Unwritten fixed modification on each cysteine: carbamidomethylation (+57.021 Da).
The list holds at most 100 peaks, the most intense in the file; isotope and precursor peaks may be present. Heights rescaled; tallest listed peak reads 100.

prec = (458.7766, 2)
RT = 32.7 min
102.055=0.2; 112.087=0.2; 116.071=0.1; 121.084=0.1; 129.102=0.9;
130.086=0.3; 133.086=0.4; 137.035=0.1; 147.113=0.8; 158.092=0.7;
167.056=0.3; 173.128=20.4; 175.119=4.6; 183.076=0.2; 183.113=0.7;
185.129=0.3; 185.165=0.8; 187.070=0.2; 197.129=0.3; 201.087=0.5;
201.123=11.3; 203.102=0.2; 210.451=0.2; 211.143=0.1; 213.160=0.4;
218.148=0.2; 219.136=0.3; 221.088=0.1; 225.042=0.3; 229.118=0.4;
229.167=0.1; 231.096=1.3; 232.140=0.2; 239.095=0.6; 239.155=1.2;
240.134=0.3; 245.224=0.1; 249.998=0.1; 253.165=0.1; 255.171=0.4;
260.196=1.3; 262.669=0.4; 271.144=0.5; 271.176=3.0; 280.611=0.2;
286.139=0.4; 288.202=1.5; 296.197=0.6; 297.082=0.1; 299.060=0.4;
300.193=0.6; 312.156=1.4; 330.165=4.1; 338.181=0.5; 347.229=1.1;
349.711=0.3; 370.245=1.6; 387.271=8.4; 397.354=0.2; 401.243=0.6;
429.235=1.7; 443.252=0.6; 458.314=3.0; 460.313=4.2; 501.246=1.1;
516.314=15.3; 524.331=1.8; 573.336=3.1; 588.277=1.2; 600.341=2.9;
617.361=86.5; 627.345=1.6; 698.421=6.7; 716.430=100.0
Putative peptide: SLVTEVIR
P(correct): 99%
Also possible: -
Error: -0.3 ppm; Intensity explained: 89%; Bonds covered: 6 of 7; Protein: Large ribosomal subunit protein bL17c (CHLRE_02g108850v5, A8I3M4); Location: 79-86; Species: Chlamydomonas reinhardtii; Neutral mass: 915.539 Da
Fragment matches: 102.055 [imm E], 112.087 [imm R-NH3], 158.092 [y1-NH3+], 173.128 [a2+], 175.119 [y1+], 183.113 [b2-H2O+], 185.165 [internal LV-CO], 201.123 [b2+], 203.102 [internal TE-CO], 213.160 [internal LV], 229.118 [internal EV], 231.096 [internal TE], 271.176 [y2-NH3+], 288.202 [y2+], 300.193 [b3+], 312.156 [internal VTE-H2O], 330.165 [internal VTE], 349.711 [y6-H2O++], 370.245 [y3-NH3+], 387.271 [y3+], 401.243 [b4+], 429.235 [internal VTEV], 443.252 [internal LVTE], 516.314 [y4+], 617.361 [y5+], 698.421 [y6-H2O+], 716.430 [y6+]

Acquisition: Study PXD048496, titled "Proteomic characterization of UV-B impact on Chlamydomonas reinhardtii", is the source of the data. The material is from Chlamydomonas reinhardtii. Experimental condition: material: cells, membrane-enriched pellet; treatment: UV-B; time: 16 h; medium: High Salt Medium. Protease for the digest: trypsin. Note that the instrument was Q Exactive HF.